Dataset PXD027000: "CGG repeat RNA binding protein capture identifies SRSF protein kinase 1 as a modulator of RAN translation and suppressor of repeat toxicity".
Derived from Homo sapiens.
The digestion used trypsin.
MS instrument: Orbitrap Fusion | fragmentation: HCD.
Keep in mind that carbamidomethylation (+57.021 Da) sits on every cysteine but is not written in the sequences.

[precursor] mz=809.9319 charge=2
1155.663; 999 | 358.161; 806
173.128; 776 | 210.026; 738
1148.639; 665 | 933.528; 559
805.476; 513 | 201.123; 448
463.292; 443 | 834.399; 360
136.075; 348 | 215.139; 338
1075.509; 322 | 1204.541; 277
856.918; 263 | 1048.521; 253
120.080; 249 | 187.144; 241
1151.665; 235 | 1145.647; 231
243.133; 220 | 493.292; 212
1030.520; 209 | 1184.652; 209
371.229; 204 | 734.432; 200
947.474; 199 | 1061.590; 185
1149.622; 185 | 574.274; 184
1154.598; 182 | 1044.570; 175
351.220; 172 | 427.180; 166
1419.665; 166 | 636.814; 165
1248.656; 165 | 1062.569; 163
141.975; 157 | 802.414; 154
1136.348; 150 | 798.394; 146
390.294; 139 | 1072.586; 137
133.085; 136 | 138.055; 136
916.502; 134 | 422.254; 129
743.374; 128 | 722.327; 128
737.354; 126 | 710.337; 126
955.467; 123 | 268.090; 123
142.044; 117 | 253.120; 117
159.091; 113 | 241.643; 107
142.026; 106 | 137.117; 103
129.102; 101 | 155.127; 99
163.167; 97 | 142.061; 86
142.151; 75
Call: IEDLSQQAQLAAAEK[Label:2H(4)] (99%)
Modified residues: a SILAC label on K15 | Error: -1.2 ppm | Matched intensity: 27% | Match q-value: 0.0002 | Measured neutral mass: 1617.849 Da | Stretches of unproven order: I1-E2, Q9-L10, A13-K15
Peaks accounted for: 351.220 y3, 422.254 y4, 493.292 y5, 734.432 y7, 805.476 y8, 933.528 y9, 1061.590 y10, 1148.639 y11, 243.133 b2, 358.161 b3, 916.502 y9-NH3, 1044.570 y10-NH3, 215.139 a2